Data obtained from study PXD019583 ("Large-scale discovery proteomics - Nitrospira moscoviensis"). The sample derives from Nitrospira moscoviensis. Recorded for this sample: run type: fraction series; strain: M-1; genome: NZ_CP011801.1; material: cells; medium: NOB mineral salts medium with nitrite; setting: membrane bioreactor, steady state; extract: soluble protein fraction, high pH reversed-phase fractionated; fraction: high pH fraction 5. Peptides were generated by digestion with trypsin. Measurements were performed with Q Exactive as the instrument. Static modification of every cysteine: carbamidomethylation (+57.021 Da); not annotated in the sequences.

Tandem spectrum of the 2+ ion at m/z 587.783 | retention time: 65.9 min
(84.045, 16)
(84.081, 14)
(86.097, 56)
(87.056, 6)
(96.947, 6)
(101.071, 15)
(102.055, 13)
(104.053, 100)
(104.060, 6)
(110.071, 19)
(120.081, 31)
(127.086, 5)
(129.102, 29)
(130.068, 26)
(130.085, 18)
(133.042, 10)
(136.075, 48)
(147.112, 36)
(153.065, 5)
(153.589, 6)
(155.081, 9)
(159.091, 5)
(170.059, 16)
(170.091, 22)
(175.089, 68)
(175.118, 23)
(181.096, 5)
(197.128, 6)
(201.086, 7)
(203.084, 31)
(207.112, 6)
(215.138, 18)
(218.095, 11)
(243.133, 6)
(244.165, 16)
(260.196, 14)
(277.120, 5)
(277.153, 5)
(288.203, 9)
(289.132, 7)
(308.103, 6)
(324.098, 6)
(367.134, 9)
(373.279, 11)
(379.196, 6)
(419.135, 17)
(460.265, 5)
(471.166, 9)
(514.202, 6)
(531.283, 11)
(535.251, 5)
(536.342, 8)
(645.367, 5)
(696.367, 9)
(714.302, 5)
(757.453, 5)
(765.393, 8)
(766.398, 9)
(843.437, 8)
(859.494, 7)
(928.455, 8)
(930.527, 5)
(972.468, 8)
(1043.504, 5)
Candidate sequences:
1. MAEFCYLIK, 99%
Mods: only the fixed ones; Chemical formula: C54H83N11O14S2; Calculated mass: 1173.5562 Da; Matched intensity: 61%; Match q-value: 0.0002; Organism: Nitrospira moscoviensis
Explained peaks:
104.053: imm M
175.089: a2
86.097: imm L/I
136.075: imm Y
147.112: y1
120.081: imm F
203.084: b2
129.102: y1-H2O
130.085: y1-NH3
84.045: imm E-H2O
84.081: imm K-NH3
260.196: y2
102.055: imm E
373.279: y3
133.042: imm C(cam)
696.367: y5
471.166: int(FCY)
972.468: y7
536.342: y4
843.437: y6
201.086: int(AE)
324.098: int(CY)
308.103: int(FC)
1043.504: y8
277.153: int(YL)